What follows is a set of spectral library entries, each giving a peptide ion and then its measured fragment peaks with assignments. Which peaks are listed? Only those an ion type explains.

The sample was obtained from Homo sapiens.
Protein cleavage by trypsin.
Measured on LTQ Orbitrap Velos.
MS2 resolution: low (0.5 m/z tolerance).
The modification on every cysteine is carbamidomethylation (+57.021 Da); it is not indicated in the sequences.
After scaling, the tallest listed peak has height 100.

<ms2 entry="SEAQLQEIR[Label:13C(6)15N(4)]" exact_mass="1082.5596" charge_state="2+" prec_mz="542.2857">
<mz_values>167.07 185.09 189.03 217.01 270.13 288.05 298.18 416.16 417.17 427.22 428.20 434.30 512.25 529.23 533.04 555.27 556.28 640.27 657.28 668.37 669.36 768.39 769.28 786.33 787.33 796.42 797.43 850.43 867.46 868.43 881.39 882.36 899.40 900.43</mz_values>
<intensity_values>1.3 19.8 14.0 45.4 2.1 22.6 32.9 29.4 6.5 62.1 7.5 100.0 21.5 51.2 46.8 93.6 18.7 7.5 26.6 95.9 25.0 5.0 7.3 19.4 9.6 48.1 14.1 9.9 94.8 39.8 4.7 7.8 29.6 15.8</intensity_values>
<label>"y1-H2O" "y1" "a2" "b2" "b3-H2O" "b3" "y2" "b4" "b4+i" "y3" "y3+i" "y7^2" "b5-NH3" "b5" "p-H2O^2" "y4" "y4+i" "b6-NH3" "b6" "y5" "y5+i" "b7-H2O" "b7-NH3" "b7" "b7+i" "y6" "y6+i" "y7-NH3" "y7" "y7+i" "b8-H2O" "b8-NH3" "b8" "b8+i"</label>
</ms2>
Confidence: 0.99